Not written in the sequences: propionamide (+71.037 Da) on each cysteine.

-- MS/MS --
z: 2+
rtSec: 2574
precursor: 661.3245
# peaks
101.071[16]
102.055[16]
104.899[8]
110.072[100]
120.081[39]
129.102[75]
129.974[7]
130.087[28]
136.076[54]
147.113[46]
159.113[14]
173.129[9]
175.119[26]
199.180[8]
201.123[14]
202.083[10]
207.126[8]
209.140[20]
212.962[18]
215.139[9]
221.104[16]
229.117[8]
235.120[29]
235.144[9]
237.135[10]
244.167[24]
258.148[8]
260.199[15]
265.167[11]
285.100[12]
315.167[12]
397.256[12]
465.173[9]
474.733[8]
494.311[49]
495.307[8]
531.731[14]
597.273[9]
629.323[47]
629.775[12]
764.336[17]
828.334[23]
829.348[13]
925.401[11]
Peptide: HM(ox)EDWIPHLK
P(correct): 98%
Modified residues: oxidation on M2 | Chemical formula: C60H88N16O16S | Theoretical neutral mass: 1320.6285 Da | Error: +4.5 ppm | Share of listed intensity explained: 54% | Backbone bonds with an ion: 5 of 9 | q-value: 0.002
Fragment matches:
| m/z | ion |
|---|---|
| 147.113 | y1 +K |
| 260.199 | y2 +L |
| 397.256 | y3 +H |
| 494.311 | y4 +P |
| 285.100 | b2 +HM(ox) |
| 828.334 | b6 |
| 925.401 | b7 +P |
| 531.731 | b8++ +H |
| 129.102 | y1-H2O |
| 130.087 | y1-NH3 |
| 221.104 | b2-CH4SO |
| 465.173 | b4-CH4SO |
| 764.336 | b6-CH4SO |
| 629.323 | prec-CH4SO++ |
| 102.055 | imm E |
| 110.072 | imm H |

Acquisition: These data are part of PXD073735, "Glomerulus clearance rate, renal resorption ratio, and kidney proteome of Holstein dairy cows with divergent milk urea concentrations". Sample source (organism): Bos taurus. Experimental condition: strain: German Holstein; material: kidney cortex and medulla; medium: total mixed ration, 15% crude protein. The proteins were cleaved with trypsin. The instrument was Q Exactive HF.